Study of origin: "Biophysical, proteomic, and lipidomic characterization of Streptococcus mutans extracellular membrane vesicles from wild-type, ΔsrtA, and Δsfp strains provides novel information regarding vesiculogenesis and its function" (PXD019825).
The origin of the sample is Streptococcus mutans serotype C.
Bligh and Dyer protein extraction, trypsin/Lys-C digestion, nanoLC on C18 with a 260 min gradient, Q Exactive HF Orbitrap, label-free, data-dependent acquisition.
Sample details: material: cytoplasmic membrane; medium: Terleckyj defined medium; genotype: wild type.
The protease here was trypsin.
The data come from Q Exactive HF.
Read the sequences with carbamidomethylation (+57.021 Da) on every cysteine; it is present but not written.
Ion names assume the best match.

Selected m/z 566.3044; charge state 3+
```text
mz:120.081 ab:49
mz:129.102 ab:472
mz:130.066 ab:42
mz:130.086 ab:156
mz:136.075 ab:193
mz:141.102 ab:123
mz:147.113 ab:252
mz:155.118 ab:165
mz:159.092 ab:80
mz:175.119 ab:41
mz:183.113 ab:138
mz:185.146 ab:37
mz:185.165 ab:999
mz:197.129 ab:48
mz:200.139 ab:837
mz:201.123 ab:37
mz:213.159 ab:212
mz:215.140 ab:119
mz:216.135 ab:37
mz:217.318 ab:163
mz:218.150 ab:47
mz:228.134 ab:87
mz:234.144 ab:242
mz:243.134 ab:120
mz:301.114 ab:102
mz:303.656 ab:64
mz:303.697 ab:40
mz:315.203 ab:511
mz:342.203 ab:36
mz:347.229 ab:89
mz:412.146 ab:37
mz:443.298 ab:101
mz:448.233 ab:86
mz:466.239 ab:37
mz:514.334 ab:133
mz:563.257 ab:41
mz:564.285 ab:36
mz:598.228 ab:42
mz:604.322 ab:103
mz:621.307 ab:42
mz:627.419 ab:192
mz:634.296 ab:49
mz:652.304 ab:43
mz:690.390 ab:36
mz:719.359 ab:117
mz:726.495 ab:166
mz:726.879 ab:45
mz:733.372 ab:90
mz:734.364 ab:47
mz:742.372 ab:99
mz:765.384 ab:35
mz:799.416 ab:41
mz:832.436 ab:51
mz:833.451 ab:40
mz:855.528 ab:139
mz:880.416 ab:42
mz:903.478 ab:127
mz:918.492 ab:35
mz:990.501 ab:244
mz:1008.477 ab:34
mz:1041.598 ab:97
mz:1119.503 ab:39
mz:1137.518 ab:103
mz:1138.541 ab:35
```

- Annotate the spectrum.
  a2 = 200.139, y3 = 315.203, y1-H2O = 129.102, y1 = 147.113, y6 = 627.419, y1-NH3 = 130.086, y8 = 855.528, y5 = 514.334, internal QGD = 301.114, y4 = 443.298, b2 = 228.134, imm(W) = 159.092, y2 = 218.150, y13-NH3²⁺ = 726.879, y2-NH3 = 201.123, internal EVL = 342.203

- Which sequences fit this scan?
  1) NIQGDQWEVLAKPAK (confidence 99%)

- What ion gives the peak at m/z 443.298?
  Assignment for m/z 443.298: y4, i.e. the last 4 residues (KPAK), charge 1+.

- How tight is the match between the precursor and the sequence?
  The m/z calculates to 566.3054, so the error is -1.8 ppm.